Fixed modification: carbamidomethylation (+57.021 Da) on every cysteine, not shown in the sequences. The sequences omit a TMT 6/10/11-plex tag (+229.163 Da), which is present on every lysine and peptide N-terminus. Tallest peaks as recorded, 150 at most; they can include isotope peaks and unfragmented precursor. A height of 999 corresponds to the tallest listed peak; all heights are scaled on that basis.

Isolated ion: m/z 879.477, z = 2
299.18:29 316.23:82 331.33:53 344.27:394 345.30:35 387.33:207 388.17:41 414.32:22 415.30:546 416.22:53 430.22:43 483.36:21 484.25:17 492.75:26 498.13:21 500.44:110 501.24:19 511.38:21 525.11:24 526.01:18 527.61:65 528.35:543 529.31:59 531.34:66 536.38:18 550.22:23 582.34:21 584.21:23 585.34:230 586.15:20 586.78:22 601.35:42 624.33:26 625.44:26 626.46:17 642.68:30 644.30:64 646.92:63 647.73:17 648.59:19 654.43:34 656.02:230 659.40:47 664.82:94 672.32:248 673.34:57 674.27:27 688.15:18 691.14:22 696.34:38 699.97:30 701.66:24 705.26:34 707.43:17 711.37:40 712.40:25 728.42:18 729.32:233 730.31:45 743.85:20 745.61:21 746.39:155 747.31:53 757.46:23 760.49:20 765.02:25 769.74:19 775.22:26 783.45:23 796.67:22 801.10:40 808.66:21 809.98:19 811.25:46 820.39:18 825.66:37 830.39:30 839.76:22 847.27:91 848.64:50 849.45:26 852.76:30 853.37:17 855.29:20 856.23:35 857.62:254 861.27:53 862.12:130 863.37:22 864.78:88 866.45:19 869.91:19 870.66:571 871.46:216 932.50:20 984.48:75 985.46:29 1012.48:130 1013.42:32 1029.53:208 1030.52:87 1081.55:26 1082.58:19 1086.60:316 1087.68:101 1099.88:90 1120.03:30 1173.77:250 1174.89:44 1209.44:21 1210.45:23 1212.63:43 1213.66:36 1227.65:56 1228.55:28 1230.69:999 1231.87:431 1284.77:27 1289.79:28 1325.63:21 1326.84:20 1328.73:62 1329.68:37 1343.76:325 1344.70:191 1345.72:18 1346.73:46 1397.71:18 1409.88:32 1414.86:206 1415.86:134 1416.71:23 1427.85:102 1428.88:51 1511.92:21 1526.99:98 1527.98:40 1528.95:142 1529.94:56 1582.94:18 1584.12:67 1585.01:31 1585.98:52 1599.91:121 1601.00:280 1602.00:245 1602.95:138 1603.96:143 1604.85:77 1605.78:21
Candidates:
1. NAIGSGPWSQTVVGR [0.99]
PTMs: only the fixed ones
Elemental formula: C74[13C]4H125N22[15N]O23
Calculated mass: 1756.9423 Da
Explained intensity: 62%
Bond coverage: 13 of 14
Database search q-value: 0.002
From protein: Protein sidekick-2 (SDK2, Q58EX2)
Termini: one end was not made by the enzyme
Residues the ladder does not order: G14-R15
Assignments: 316.23 -> a(1), 331.33 -> y(3), 344.27 -> b(1), 387.33 -> a(2), 415.30 -> b(2), 416.22 -> b(2) iso1, 430.22 -> y(4), 500.44 -> a(3), 511.38 -> b(3)-NH3, 528.35 -> b(3), 529.31 -> b(3) iso1, 531.34 -> y(5), 585.34 -> b(4), 586.15 -> b(4) iso1, 654.43 -> b(5)-H2O, 659.40 -> y(6), 672.32 -> b(5), 673.34 -> b(5) iso1, 711.37 -> b(6)-H2O, 728.42 -> y(7)-H2O, 729.32 -> b(6) or y(7)-NH3, 746.39 -> y(7), 747.31 -> y(7) iso1, 870.66 -> p-H2O++, 932.50 -> y(8), 1012.48 -> b(8), 1013.42 -> b(8) iso1, 1029.53 -> y(9), 1030.52 -> y(9) iso1, 1081.55 -> b(9)-H2O, 1086.60 -> y(10), 1087.68 -> y(10) iso1, 1173.77 -> y(11), 1174.89 -> y(11) iso1, 1212.63 -> y(12)-H2O, 1227.65 -> b(10), 1228.55 -> b(10) iso1, 1230.69 -> y(12), 1231.87 -> y(12) iso1, 1325.63 -> y(13)-H2O, 1328.73 -> b(11), 1329.68 -> b(11) iso1, 1343.76 -> y(13), 1344.70 -> y(13) iso1, 1414.86 -> y(14), 1415.86 -> y(14) iso1, 1427.85 -> b(12), 1428.88 -> b(12) iso1, 1526.99 -> b(13), 1527.98 -> b(13) iso1

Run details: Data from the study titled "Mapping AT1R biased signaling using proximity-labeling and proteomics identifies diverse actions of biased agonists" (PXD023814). The sample material stems from Homo sapiens. Sample details: material: cells (streptavidin-enriched proximity-labeled proteins); genotype: doxycycline-inducible AT1R-APEX overexpression; extract: biotin-streptavidin enrichment; method: TMT multiplexed labeling, Orbitrap. Proteins were proteolysed with trypsin. Which fragmentation method? CID. Fragment tolerance: 0.5 m/z.